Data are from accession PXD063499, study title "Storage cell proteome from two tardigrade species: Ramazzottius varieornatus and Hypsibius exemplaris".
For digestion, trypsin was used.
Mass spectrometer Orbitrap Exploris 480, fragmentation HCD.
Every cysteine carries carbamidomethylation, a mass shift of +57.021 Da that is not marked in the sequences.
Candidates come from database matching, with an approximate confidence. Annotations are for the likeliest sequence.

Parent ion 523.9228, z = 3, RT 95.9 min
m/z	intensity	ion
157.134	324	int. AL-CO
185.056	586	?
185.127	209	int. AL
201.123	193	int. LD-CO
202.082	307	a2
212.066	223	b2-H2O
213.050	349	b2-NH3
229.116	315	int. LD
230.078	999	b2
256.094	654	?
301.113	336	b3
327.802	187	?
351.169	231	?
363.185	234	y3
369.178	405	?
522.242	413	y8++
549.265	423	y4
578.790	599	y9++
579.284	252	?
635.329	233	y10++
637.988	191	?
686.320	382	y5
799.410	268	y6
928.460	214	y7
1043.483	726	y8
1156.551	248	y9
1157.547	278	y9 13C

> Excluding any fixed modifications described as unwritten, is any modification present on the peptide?
No reportable modification.

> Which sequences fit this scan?
DNALLDELHWSEK
Conf.: confident